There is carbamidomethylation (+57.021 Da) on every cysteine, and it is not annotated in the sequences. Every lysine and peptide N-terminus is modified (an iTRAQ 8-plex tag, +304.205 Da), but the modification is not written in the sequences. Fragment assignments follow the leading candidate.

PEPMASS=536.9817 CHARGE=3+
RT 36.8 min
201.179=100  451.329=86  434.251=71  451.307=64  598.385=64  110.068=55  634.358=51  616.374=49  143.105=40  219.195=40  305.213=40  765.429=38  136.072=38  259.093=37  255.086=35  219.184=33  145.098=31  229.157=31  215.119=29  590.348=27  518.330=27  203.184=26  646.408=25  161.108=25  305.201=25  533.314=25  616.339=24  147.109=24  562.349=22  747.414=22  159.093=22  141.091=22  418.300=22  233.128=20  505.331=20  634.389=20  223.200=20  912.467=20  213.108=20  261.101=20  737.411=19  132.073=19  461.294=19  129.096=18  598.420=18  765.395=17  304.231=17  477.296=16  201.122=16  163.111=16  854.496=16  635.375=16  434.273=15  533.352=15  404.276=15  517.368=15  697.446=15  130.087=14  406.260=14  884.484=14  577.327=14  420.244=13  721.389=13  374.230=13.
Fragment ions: a1 406.260 | b1 434.251 | y1 451.307 | b2 533.314 | y2 598.385 | b3 634.358 | y3 697.446 | a4 737.411 | b4 765.395 | b5 912.467
Potential peptides:
1) EVTMFVFK (confidence 0.90)
Mods: only the fixed ones | Formula: C62[13C]14H121N15[15N]2O18S | Share of listed intensity explained: 20% | Cleavages seen: 7 of 7 | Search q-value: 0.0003 | Measured neutral mass: 1607.923 Da | Order not fixed by the main ion series: none

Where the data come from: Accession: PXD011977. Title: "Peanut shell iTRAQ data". The analysed material came from Arachis hypogaea. Conditions of this sample: run type: fraction series; material: shell; extract: high-pH reversed-phase peptide fraction; itraq channels: mixed treatment conditions. Proteins were digested with trypsin. Instrument for these spectra: TripleTOF 5600.